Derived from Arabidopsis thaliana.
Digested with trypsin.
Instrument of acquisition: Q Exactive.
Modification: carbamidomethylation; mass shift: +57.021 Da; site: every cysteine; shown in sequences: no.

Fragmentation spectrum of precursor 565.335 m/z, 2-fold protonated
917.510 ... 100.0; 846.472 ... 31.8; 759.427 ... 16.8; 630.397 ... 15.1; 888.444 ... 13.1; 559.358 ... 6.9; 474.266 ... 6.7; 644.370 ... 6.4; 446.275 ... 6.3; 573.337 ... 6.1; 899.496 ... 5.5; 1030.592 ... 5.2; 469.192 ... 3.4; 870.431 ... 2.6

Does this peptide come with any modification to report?
No, nothing to report.

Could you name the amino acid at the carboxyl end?
R (arginine).

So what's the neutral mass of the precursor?
1128.655 Da, i.e. (m/z − 1.00728) × 2.

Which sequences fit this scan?
VIASEALSAIR, 99%

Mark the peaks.
y4 446.28, y5 559.36, y6 630.40, y8 846.47, y9 917.51, y10 1030.59, y9-H2O 899.50

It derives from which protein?
Translation factor GUF1 homolog, chloroplastic (At5g08650, Q9FNM5), residues 618 to 628.

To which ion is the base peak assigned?
Peak at m/z 917.510, assigned y9: the last 9 residues (ASEALSAIR), charge 1+.

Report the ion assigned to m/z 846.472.
The peak at m/z 846.472 is the ion y8, which here means the last 8 residues (SEALSAIR), charge 1+.

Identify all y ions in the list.
y4, y5, y6, y8, y9 and y10.